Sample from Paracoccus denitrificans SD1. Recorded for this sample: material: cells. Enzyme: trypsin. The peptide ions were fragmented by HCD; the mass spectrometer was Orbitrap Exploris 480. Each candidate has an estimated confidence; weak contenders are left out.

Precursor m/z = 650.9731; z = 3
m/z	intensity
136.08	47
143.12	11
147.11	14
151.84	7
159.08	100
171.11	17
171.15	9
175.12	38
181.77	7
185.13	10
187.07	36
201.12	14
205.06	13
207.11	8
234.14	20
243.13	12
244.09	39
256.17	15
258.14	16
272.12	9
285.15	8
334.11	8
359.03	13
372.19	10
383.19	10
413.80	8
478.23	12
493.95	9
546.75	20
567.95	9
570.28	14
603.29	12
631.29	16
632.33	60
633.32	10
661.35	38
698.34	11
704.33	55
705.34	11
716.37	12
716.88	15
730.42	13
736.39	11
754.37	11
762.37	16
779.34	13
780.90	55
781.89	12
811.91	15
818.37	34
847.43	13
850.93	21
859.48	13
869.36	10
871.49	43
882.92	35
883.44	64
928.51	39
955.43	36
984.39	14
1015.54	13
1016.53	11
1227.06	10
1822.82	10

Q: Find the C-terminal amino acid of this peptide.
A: Residue: lysine (K).

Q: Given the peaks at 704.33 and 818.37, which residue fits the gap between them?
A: Delta = 114.04; match: asparagine (N) (residue mass 114.04).

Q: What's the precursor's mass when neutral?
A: A neutral mass of 1949.897 Da follows from (m/z − 1.00728) × 3.

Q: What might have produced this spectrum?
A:
  DAGM[Oxidation]ELIIHHNPEAMEK (99%)

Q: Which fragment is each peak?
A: 147.11 = y1 | 478.23 = y4 | 704.33 = y6 | 818.37 = y7 | 955.43 = y8 | 546.75 = y9(2+) | 603.29 = y10(2+) | 716.37 = y12(2+) | 780.90 = y13(2+) | 882.92 = y15(2+) | 187.07 = b2 | 244.09 = b3 | 258.14 = y2-H2O | 850.93 = y15-CH4SO(2+) | 159.08 = a2 | 334.11 = int(GM[Oxidation]E)

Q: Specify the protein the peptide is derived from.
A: Sulfate adenylyltransferase subunit 2 (cysD, A1BAB5), residues 92 to 108.